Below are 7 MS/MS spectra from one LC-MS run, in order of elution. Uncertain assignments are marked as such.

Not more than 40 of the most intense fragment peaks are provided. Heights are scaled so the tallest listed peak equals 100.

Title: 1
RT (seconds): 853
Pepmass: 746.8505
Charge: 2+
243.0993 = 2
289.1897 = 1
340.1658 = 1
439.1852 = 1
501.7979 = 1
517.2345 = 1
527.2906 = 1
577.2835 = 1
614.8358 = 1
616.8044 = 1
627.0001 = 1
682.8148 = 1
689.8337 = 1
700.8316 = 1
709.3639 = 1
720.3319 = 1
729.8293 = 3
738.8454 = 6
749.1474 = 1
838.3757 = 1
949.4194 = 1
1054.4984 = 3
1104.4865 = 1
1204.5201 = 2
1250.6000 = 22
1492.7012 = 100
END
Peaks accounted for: y3 289.1897; b3 340.1658; y11(2+) 577.2835; y12-18(2+) 616.8044; y13(2+) 689.8337; y10 1054.4984; b11 1204.5201; y12 1250.6000
Best hit: NQPVETDAAQQAAK, carrying a sodium ion in place of a proton (+21.982 Da) at an undetermined site (prob. 0.40)

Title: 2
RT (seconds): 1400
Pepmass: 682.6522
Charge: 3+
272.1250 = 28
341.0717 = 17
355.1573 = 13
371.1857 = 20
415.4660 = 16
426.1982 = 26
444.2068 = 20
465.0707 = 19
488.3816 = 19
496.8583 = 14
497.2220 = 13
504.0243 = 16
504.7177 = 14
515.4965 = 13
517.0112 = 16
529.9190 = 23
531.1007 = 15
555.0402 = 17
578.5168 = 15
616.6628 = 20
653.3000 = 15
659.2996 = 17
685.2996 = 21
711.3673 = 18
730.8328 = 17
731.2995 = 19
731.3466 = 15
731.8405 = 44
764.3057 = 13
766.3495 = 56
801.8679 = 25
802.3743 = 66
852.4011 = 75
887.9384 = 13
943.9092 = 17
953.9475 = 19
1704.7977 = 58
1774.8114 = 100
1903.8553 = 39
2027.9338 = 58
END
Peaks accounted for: b3 272.1250; b5-18 426.1982; b5 444.2068; y13(2+) 730.8328; y14(2+) 766.3495; y15(2+) 801.8679; y16(2+) 852.4011; y18-17(2+) 943.9092; y17 1774.8114; y18 1903.8553
Best hit: AAEATAAGAEH[Carbamidomethyl]VGADDLYEK (prob. 0.30)

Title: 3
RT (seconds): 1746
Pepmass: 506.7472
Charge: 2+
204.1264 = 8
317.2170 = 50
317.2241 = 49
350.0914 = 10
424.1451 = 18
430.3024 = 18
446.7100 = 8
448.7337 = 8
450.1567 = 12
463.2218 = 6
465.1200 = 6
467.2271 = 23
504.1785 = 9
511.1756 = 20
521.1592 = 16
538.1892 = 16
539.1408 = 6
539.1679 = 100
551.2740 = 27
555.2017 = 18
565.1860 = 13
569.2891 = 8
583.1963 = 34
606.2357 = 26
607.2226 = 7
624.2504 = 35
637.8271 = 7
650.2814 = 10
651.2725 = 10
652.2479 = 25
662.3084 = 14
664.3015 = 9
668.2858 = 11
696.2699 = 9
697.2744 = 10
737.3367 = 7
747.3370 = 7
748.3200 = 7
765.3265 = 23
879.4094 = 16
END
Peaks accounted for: y3 317.2170; y4 430.3024; y5-18 551.2740; a5 555.2017; b5-18 565.1860; y5 569.2891; b5 583.1963; a6 668.2858; b6 696.2699
Best hit: TDVQDIIGK with an aluminium ion in place of three protons (+23.958 Da) (unlocalised) (prob. 0.30)

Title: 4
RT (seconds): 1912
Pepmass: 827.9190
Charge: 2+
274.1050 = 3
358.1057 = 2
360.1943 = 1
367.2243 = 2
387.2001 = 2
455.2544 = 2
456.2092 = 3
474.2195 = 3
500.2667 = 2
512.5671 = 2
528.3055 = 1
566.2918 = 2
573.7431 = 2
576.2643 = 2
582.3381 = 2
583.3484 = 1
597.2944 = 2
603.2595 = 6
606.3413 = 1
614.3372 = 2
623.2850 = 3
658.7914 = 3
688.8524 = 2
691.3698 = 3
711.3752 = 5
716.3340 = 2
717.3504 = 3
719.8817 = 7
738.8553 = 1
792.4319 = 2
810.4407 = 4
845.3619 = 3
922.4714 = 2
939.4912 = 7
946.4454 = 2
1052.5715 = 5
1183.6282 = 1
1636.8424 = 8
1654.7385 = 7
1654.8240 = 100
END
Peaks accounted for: b3 274.1050; b5-18 456.2092; b5 474.2195; y5 582.3381; b6 603.2595; y12(2+) 691.3698; y6 711.3752; b7 716.3340; y13(2+) 719.8817; y7-18 792.4319; y7 810.4407; y8-17 922.4714; y8 939.4912; y9 1052.5715; precursor 1654.8240
Best hit: DTGLSEIEVEH[Carbamidomethyl]AGLK (prob. 0.65); else DTGLSEIEVEHAGLK[Carbamidomethyl] (prob. 0.05)
Same sequence; the site is what is uncertain.

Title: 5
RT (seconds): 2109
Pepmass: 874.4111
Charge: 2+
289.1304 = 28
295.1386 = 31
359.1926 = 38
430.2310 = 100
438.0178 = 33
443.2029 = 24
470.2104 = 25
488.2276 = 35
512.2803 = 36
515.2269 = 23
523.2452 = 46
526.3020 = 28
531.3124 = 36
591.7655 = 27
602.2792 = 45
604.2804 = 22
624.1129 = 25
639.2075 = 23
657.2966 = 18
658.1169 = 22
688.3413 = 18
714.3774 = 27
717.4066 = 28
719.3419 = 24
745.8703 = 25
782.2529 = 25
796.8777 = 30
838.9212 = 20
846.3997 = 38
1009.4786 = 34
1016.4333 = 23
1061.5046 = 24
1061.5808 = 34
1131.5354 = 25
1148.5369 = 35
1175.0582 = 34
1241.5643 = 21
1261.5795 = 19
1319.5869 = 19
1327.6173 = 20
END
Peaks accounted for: nothing assigned
Best hit: unidentified

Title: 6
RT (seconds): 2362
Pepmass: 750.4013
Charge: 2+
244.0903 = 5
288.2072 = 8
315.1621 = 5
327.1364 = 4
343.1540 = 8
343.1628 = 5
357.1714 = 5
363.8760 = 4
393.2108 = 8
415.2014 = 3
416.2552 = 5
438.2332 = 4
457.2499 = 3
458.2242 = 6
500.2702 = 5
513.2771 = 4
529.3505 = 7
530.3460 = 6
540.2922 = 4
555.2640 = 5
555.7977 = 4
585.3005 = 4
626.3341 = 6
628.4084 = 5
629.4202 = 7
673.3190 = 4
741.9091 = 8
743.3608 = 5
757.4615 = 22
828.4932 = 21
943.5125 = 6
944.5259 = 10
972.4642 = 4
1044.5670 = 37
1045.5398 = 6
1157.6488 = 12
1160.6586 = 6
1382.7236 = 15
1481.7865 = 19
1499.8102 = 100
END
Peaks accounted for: y2 288.2072; a3 315.1621; b3 343.1628; y3 416.2552; b4-18 438.2332; int(N[Deamidated]QLT) 458.2242; y4 529.3505; y5 628.4084; b7 743.3608; y6 757.4615; y7 828.4932; y8 943.5125; y9 1044.5670; y10 1157.6488; y12-18 1382.7236; precursor 1499.8102
Best hit: VN[Deamidated]QLTDAEVLQIR (prob. 0.75); else VNQ[Deamidated]LTDAEVLQIR (prob. 0.20)
Same sequence; the site is what is uncertain.

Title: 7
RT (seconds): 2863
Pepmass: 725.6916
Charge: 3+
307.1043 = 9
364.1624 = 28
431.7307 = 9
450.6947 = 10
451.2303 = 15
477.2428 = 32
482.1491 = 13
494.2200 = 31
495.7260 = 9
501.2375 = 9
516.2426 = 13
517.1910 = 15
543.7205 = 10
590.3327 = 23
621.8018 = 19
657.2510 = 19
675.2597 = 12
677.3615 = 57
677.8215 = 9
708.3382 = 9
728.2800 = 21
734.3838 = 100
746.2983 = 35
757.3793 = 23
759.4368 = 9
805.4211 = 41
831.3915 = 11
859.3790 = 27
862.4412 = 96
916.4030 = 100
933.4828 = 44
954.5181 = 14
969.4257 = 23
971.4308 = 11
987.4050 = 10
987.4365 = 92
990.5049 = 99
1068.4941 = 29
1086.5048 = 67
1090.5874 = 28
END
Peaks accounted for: y3 364.1624; y9(2+) 431.7307; y4 477.2428; b5 517.1910; y5 590.3327; b7-18 657.2510; b7 675.2597; y6 677.3615; b8-18 728.2800; y7 734.3838; b8 746.2983; y8 805.4211; b9 859.3790; y9 862.4412; b10 916.4030; y10 933.4828; b11-18 969.4257; b11 987.4365; y11 990.5049; b12-18 1068.4941; b12 1086.5048
Best hit: N[Deamidated]DQGTGTAIGAVVGAGAGSLIGC[Carbamidomethyl]K (prob. 0.95)
Intensity explained: 79%

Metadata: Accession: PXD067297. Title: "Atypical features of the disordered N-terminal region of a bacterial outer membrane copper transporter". Source species: Caulobacter vibrioides NA1000. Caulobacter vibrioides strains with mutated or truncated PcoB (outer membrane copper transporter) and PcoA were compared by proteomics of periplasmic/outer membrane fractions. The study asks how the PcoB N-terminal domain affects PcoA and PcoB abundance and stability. Digest: trypsin. These spectra were measured on timsTOF Pro.